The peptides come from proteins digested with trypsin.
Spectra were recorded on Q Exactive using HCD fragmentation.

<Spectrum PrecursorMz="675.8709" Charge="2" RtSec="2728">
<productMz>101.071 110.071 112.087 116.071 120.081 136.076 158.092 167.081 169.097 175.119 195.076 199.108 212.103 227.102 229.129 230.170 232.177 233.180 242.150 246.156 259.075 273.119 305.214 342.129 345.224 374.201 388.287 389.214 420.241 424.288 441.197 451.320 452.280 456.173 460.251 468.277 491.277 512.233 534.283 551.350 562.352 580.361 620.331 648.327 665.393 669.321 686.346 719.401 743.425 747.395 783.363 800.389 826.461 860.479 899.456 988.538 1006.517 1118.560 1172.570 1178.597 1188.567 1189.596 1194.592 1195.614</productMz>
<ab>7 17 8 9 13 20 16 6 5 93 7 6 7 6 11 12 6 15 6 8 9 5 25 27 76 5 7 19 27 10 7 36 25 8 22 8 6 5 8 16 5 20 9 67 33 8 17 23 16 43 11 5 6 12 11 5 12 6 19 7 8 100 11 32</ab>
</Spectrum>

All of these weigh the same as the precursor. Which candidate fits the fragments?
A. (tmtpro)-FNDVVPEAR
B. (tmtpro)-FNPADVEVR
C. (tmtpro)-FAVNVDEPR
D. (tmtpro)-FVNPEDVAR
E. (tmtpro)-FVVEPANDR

D fits best. How many b and y ions does each candidate match? 4 for A, 3 for B, 3 for C, 11 for D and 5 for E.

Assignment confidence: very high
Matched peaks:
mz,ion
175.119,y1
345.224,y3
665.393,b3
342.129,internal PED
452.280,b1
305.214,tag ion
460.251,y4
686.346,y6
551.350,b2
158.092,y1-NH3
120.081,Imm-F
1006.517,b6
229.129,y2-NH3
783.363,y7-NH3
899.456,y8
424.288,a1
246.156,y2
456.173,internal NPED
112.087,Imm-R-NH3
669.321,y6-NH3
441.197,internal PEDV
512.233,internal PEDVA
800.389,y7